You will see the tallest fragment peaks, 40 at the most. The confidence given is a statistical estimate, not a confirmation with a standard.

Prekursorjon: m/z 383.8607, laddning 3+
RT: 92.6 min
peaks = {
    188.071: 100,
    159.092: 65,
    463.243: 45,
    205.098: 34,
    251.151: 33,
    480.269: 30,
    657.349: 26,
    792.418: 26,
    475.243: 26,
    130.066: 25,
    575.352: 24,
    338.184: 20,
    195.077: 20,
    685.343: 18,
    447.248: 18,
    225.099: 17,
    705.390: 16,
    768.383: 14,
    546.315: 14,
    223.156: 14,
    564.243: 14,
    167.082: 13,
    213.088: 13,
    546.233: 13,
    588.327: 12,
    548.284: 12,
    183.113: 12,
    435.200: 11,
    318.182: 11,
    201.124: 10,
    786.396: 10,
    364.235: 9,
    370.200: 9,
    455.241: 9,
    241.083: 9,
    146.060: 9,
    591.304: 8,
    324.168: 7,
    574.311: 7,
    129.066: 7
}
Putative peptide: EEVSHLHLW (99%)
Monoisotopic mass: 1148.5615 Da; Backbone bonds with an ion: 5 of 8; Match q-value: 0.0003; Protein: Macrophage-capping protein (CAPG, P40121); Residues: 56-64; Species: Homo sapiens; Precursor neutral mass: 1148.560 Da
Fragment matches: y1 at 205.10; y2 at 318.18; y3 at 455.24; y5 at 705.39; y6 at 792.42; b2-H2O at 241.08; b5-H2O at 564.24; internal VSH at 324.17; internal SHL at 338.18; internal LHL at 364.24; internal SHLH at 475.24; imm(W) at 159.09

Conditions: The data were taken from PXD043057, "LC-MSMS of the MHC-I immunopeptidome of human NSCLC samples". Origin (species): Homo sapiens. Conditions of this sample: material: lung tumor tissue; clinical group: non-small cell lung carcinoma; extract: MHC class I immunoprecipitation (W6/32), eluted peptides. Measurement was carried out with no protease digestion. Run on orbitrap.